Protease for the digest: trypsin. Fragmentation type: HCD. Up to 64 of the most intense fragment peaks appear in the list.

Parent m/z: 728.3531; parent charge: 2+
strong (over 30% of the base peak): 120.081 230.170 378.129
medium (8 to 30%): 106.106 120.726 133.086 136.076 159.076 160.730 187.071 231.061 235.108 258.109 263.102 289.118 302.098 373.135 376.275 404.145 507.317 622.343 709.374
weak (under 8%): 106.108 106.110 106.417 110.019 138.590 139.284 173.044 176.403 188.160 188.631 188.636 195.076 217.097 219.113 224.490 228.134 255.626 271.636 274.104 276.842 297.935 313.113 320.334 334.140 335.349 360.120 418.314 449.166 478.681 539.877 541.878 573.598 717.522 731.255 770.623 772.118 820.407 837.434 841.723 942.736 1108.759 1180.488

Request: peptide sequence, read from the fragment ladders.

The precursor ion (m/z 728.3531, charge 2+) has a neutral mass of 1454.692 Da.

y ladder (C-terminus first), start = water + proton (19.018):
y1 376.275: +357.257 = K(+229.16)
y2 507.317: +131.042 = M
y3 622.343: +115.026 = D
y4 709.374: +87.031 = S
y5 837.434: +128.060 = Q
From the final y ion to the whole peptide (MH+): 618.26 = residues not identified by this step

b series read N-terminus first; origin at a proton (1.007):
b2 263.102: +262.095 = a gap that may be D + F, or M + M (this step gives no order)
b3 378.129: +115.027 = D
b4 449.166: +71.037 = A

Across the two ladders, b 449.166 to the complement of y 837.434: 170.11 = a gap that may be A + V, or G + L/I (this step gives no order)

Putting the steps together: (262.095 Da)DA(170.11 Da)QSDMK[TMT6plex]. This is not a full sequence.

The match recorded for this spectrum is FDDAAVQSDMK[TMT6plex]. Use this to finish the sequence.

FD accounts for the 262.095 gap (calc. 262.095).
AV accounts for the 170.11 gap (calc. 170.106).
Peptide mass: 1454.691 Da (calculated).

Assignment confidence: secure
Peak annotations:
imm. F: 120.081
tag ion: 230.170
a2: 235.108
int. DAA: 258.109
b2: 263.102
int. DDA: 302.098
b3-H2O: 360.120
int. DDAA: 373.135
y1: 376.275
b3: 378.129
b4: 449.166
y2: 507.317
y3: 622.343
y4: 709.374
y5-NH3: 820.407
y5: 837.434